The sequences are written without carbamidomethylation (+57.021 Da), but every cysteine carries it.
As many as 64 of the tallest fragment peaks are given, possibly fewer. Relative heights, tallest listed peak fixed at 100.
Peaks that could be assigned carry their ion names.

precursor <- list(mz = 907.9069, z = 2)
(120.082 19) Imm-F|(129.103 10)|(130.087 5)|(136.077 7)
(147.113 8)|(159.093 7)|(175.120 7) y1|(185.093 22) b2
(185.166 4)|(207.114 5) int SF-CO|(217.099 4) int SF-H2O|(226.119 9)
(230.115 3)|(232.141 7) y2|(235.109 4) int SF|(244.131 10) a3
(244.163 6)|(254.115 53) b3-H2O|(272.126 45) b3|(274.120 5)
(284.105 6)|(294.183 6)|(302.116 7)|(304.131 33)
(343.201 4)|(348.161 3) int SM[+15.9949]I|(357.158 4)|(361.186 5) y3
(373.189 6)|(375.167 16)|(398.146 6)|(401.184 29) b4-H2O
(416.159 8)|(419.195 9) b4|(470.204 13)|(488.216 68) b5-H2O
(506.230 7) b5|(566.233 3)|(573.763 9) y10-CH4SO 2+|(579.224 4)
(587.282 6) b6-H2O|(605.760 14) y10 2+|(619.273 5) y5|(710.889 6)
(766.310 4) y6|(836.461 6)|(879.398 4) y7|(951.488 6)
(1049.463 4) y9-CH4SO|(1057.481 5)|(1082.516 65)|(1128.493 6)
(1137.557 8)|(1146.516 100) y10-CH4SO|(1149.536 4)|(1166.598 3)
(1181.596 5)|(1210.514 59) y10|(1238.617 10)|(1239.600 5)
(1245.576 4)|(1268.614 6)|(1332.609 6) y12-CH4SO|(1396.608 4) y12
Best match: [+42.0106]-AASFSVPSM[+15.9949]IM[+15.9949]EEEGR - secure, 99%
Theoretical neutral mass: 1813.7863 Da
Protein match: Isocitrate lyase (ICL, P28297)
Location: 2-17
Residues whose order the peaks leave open: A1-A2, P7-M9

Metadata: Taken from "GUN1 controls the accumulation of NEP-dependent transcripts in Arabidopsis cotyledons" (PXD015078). Sample origin: Arabidopsis thaliana. Sample details: strain: Col-0; genotype: wild type; material: seedlings (cotyledons); treatment: lincomycin; time: 6 days after sowing; extract: soluble protein fraction. Proteins were digested with trypsin. The experiment used Q Exactive as its mass spectrometer.